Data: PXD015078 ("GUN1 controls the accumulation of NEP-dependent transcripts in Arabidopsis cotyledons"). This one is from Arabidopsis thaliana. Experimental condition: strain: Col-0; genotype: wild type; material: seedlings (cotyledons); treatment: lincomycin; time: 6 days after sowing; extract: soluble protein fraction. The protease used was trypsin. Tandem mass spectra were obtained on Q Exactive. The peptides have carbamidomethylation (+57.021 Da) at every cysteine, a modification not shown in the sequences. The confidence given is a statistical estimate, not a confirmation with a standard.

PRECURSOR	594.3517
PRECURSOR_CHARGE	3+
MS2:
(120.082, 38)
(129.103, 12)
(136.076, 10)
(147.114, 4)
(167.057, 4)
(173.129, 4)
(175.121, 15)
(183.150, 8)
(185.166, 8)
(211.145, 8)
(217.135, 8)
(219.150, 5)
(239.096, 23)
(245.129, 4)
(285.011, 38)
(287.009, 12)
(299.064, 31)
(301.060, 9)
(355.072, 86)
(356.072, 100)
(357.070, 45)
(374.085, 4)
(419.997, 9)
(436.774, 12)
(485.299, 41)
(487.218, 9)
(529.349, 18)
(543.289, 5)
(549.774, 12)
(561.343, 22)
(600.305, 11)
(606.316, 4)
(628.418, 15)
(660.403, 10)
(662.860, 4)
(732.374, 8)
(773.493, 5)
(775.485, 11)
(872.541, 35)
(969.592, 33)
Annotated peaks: immonium F = 120.08, y1 = 175.12, y8^2+ = 436.77, y9^2+ = 485.30, b5 = 487.22, y5 = 529.35, b6 = 600.31, y6 = 628.42, y7 = 775.49, y8 = 872.54, y9 = 969.59
Top hit: SAQEAIVLPPFVALAVR
Match confidence: 99%
Elemental formula: C83H137N21O22 | Explained intensity: 32% | Backbone bonds with an ion: 8 of 16 | Order not shown by the fragments: S1-A5, V7-L8, A13-V16